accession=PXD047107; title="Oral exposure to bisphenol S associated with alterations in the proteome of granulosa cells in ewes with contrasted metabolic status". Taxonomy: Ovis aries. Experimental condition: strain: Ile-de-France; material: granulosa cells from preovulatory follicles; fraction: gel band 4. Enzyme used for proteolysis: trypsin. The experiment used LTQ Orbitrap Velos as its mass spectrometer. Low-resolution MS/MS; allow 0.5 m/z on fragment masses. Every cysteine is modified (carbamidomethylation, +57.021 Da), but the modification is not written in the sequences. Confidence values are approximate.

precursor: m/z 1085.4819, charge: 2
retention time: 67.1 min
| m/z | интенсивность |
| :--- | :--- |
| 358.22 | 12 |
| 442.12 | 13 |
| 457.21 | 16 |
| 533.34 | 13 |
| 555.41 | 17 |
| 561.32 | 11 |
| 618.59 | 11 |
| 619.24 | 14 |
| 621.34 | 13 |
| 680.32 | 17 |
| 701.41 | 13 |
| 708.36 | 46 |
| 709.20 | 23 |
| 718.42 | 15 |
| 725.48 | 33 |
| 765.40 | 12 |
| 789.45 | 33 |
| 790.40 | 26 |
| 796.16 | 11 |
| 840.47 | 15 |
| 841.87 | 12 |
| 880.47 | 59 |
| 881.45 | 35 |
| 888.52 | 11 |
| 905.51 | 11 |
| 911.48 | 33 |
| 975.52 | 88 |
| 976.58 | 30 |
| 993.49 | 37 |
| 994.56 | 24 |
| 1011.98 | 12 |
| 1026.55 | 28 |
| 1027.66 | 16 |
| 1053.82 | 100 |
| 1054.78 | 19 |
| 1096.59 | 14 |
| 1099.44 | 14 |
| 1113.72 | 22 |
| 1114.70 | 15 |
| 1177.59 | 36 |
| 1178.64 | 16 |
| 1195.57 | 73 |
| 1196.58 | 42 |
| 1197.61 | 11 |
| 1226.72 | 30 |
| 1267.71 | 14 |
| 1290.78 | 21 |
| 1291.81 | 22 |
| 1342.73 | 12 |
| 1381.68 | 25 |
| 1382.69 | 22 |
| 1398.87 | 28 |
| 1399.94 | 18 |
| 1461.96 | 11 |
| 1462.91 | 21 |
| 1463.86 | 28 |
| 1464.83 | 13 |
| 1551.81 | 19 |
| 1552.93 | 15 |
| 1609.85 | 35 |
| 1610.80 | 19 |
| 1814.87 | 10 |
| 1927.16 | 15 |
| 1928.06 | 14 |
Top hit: FFEHFGDLSN(+0.98)ADAVM(+15.99)NNPK (95%)
Modifications: deamidation on N10 and oxidation on M15 | Molecular formula: C96H136N24O32S | Precursor mass error: +0.9 ppm | Intensity explained: 54%
Annotated peaks: 358.22: y3, 619.24: y5, 718.42: y6, 789.45: y7, 975.52: y9, 1177.59: y11, 1290.78: y12, 1609.85: y15, 1011.98: y18 2+, 561.32: b4, 708.36: b5, 765.40: b6, 880.47: b7, 993.49: b8, 1195.57: b10, 1381.68: b12, 1551.81: b14, 701.41: y6-NH3, 533.34: a4, 680.32: a5, 709.20: b5 iso1, 881.45: b7 iso1, 976.58: y9 iso1, 994.56: b8 iso1, 1178.64: y11 iso1, 1196.58: b10 iso1, 1382.69: b12 iso1, 1552.93: b14 iso1, 1610.80: y15 iso1